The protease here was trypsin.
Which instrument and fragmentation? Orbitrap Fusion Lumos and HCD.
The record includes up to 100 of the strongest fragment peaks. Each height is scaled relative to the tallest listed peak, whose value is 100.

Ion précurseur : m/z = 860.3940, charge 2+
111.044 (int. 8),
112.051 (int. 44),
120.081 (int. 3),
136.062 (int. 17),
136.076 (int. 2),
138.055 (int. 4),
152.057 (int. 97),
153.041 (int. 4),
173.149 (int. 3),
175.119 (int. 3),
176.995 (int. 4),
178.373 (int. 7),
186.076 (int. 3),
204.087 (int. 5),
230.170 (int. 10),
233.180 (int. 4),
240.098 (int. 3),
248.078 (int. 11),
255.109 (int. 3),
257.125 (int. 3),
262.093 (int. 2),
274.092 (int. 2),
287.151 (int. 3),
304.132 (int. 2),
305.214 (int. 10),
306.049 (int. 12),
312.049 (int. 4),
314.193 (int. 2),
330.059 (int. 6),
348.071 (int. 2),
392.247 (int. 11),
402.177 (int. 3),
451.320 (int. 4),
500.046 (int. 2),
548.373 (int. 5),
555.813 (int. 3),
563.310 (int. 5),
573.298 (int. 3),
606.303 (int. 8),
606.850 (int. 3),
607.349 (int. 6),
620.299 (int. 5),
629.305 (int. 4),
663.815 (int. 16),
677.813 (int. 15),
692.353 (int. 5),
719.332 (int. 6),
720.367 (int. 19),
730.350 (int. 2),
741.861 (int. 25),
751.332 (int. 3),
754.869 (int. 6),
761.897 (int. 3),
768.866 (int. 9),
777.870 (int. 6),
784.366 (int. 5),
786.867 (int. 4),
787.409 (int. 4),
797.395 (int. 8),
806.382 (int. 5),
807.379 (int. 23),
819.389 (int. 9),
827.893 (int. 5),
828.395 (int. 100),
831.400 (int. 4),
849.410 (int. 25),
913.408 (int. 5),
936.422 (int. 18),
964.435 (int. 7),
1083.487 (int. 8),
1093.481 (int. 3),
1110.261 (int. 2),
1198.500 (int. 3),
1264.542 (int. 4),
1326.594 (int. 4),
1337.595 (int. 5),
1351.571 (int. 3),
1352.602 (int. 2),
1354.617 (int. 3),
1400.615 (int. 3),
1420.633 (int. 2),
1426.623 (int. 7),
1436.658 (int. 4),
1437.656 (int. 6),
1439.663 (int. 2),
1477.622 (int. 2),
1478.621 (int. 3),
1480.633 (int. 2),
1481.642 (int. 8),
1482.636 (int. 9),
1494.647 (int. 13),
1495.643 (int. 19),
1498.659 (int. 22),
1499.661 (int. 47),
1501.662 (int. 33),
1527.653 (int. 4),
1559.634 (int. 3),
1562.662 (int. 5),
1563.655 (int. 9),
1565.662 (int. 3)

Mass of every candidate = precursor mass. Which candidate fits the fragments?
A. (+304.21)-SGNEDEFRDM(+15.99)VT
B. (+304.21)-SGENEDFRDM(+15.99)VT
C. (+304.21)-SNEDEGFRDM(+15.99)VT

(+304.21)-SGNEDEFRDM(+15.99)VT, choice A.

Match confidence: firm
Fragment assignments: [(120.081, "immonium F"), (305.214, "whole tag"), (392.247, "b(1)"), (563.310, "b(3)"), (573.298, "y(5)-CH4SO"), (620.299, "b(8)(2+)"), (677.813, "b(9)(2+)"), (692.353, "b(4)"), (720.367, "y(6)-CH4SO"), (751.332, "b(10)(2+)"), (784.366, "y(6)"), (807.379, "b(5)"), (828.395, "parent-CH4SO(2+)"), (849.410, "y(7)-CH4SO"), (913.408, "y(7)"), (936.422, "b(6)"), (964.435, "y(8)-CH4SO"), (1083.487, "b(7)"), (1093.481, "y(9)-CH4SO"), (1264.542, "y(11)-CH4SO"), (1337.595, "b(9)-NH3"), (1354.617, "b(9)"), (1437.656, "b(10)-CH4SO"), (1501.662, "b(10)")]